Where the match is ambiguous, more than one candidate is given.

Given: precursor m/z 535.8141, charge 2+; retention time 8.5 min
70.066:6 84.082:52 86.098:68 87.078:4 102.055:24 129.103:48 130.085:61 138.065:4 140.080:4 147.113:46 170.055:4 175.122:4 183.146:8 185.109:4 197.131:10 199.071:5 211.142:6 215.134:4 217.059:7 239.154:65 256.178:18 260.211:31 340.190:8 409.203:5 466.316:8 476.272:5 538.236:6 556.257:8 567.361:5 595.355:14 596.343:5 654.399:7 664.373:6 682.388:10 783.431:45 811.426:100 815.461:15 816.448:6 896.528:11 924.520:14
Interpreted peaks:
70.07,P immonium
84.08,K-NH3 immonium
86.10,L/I immonium
102.06,E immonium
129.10,y1-H2O
130.09,y1-NH3
147.11,y1
183.15,internal PL-CO
211.14,internal PL
239.15,b2-NH3
256.18,b2
340.19,internal PLE
466.32,b4
476.27,y4
556.26,internal PLESE
567.36,a5
595.36,b5
654.40,a6
664.37,b6-H2O
682.39,b6
783.43,a7
811.43,b7
815.46,y7
896.53,a8
924.52,b8
Rank 1: VRPLESEIK [near certain, 99%]
Mods: none
Mass error: +0.5 ppm
Matched intensity: 87%
Protein: MICOS complex subunit MIC60 (408548, A0A7M7LQI1)
Protein positions: 573-581
Neutral mass: 1069.614 Da
Order not shown by the fragments: V1-R2, P3-L4

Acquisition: The material is from Apis mellifera. Conditions of this sample: material: sperm; time: adult male, 2-3 weeks after emergence; method: MudPIT, strong cation exchange then C18, Agilent QTOF. The proteins underwent trypsin digestion.